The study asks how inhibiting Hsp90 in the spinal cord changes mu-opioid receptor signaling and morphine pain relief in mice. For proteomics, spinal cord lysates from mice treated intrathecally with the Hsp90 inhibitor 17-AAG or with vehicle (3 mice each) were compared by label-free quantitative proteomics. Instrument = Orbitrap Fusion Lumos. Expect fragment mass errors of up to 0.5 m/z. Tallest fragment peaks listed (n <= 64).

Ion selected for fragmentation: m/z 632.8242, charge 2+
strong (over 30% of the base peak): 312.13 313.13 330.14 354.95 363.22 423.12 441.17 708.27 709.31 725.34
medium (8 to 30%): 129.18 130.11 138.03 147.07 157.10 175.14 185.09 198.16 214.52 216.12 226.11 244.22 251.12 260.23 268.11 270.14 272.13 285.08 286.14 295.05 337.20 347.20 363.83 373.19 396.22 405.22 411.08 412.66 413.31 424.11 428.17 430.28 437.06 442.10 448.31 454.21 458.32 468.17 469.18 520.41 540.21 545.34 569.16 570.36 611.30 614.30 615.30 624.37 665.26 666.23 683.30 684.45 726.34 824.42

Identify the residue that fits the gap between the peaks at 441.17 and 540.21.
The step is 99.04; valine (V) has residue mass 99.07 and matches it.

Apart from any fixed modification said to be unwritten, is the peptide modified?
Yes, it bears cyclisation to pyroglutamate on the N-terminus.

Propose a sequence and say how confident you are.
1. (pyro)-QNSQVPAERPR - 99%

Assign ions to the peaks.
157.10	y1-H2O+
175.14	y1+
198.16	a2+
226.11	b2+
272.13	y2+
285.08	a3+
295.05	b3-H2O+
313.13	b3+
363.22	y6++
423.12	b4-H2O+
428.17	y3+
441.17	b4+
442.10	b4+ iso1
520.41	y9++
540.21	b5+
611.30	y5-NH3+
708.27	b7+
709.31	b7+ iso1
725.34	y6+
726.34	y6+ iso1
824.42	y7+

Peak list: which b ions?
b2, b3, b4, b5 and b7.